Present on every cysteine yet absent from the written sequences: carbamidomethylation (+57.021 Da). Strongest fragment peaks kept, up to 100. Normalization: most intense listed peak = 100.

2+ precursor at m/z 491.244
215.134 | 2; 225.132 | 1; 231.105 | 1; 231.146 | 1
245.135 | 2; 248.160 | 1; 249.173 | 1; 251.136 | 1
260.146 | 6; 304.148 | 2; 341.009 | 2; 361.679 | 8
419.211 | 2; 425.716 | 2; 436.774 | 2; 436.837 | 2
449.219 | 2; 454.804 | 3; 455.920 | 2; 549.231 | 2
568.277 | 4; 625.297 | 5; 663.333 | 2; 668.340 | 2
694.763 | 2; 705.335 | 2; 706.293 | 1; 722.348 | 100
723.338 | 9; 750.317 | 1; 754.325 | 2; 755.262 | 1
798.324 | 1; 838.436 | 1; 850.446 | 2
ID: MKPGYTER
Probability: 99%
Modifications: none
Formula: C42H68N12O13S
Explained intensity: 71%
Bonds covered: 4 of 7
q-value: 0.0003
Measured neutral mass: 980.473 Da
Fragment matches:
260.146: b2
304.148: y5-H2O++
361.679: y6++
568.277: y4
625.297: y5
722.348: y6
850.446: y7

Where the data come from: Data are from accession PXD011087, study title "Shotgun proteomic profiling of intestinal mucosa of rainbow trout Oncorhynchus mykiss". Organism: Oncorhynchus mykiss. The sample: material: posterior intestinal mucosa; treatment: mock exposure (sterile tryptic soya broth); time: 3 days post exposure; extract: FASP tryptic digest. The enzyme used for digestion was trypsin. Mass spectrometer used: TripleTOF 5600.